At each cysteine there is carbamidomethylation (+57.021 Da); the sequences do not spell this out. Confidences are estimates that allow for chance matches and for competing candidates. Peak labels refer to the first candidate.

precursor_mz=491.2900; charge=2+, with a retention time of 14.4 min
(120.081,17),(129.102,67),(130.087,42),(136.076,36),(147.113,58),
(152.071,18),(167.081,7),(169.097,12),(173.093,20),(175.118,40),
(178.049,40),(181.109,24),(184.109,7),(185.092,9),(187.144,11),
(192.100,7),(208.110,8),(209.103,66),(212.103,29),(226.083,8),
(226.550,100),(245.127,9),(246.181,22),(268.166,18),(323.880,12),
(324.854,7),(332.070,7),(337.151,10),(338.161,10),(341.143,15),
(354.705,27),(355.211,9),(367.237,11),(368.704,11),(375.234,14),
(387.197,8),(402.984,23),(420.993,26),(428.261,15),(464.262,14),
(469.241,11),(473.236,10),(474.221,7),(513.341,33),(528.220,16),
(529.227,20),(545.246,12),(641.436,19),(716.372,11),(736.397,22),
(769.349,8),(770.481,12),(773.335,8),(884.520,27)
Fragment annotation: 129.102 [y1-H2O+] | 130.087 [y1-NH3+] | 147.113 [y1+] | 184.109 [a2+] | 212.103 [b2+] | 246.181 [y2+] | 268.166 [int PAV] | 341.143 [b3+] | 367.237 [int PAVV] | 368.704 [b7++] | 469.241 [b4+] | 513.341 [y5+] | 641.436 [y6+] | 736.397 [b7+] | 770.481 [y7+] | 884.520 [y8+]
Interpretation: PNEKPAVVK (firm, 99%)
Formula: C44H76N12O13; Monoisotopic mass: 980.5655 Da; Precursor mass error: -0.0 ppm; Explained intensity: 36%; Backbone bonds with an ion: 6 of 8; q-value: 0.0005; From protein: 40S ribosomal protein S15 (FOMPIDRAFT_1023641, S8FR15); Observed mass: 980.565 Da; Termini: one end was not made by the enzyme

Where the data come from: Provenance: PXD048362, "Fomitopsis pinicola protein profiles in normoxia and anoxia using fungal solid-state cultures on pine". The sample derives from Fomitopsis pinicola. Protease for the digest: trypsin. Instrument of acquisition: Orbitrap Exploris 480.